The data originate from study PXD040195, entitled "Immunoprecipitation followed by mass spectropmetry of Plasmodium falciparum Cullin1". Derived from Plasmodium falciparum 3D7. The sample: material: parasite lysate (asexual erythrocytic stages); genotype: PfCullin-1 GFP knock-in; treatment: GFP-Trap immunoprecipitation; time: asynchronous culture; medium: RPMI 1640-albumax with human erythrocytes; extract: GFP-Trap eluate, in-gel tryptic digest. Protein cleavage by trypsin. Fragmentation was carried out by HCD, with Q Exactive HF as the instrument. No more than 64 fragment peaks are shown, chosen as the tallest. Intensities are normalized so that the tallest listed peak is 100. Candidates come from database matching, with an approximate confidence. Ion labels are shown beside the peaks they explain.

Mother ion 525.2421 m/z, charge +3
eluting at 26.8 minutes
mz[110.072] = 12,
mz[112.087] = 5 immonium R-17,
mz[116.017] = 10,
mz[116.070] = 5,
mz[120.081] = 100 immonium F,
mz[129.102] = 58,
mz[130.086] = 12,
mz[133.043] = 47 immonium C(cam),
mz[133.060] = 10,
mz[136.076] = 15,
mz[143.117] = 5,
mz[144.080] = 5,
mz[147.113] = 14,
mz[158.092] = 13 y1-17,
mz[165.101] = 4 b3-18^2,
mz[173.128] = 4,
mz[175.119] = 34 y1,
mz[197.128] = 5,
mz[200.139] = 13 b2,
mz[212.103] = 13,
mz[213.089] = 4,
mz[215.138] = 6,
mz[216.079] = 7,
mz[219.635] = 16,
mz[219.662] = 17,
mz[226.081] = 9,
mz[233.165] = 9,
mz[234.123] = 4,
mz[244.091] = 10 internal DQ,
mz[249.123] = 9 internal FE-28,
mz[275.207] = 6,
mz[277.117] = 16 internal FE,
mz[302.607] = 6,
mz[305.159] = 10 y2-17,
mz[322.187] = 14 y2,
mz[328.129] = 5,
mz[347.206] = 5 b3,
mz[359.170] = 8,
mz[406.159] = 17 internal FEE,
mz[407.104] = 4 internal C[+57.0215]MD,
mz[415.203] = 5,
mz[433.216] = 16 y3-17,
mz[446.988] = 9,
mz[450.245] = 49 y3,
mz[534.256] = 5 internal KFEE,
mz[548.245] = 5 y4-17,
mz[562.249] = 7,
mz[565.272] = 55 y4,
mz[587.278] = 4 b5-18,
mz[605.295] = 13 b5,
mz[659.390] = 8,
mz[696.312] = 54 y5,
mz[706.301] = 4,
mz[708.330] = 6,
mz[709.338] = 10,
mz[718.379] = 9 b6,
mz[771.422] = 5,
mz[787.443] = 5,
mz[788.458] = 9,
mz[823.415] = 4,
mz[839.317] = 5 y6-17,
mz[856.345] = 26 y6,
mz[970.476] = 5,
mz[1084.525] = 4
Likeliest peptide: AKFEELC[+57.0215]MDQFR (firm, 98%)
PTMs: carbamidomethylation on C7; Precursor error: -1.3 ppm; Share of listed intensity explained: 61%; Source protein: Heat shock 70 kDa protein (PF3D7_0831700, K7NTP5); Species: Plasmodium falciparum; Observed mass: 1572.704 Da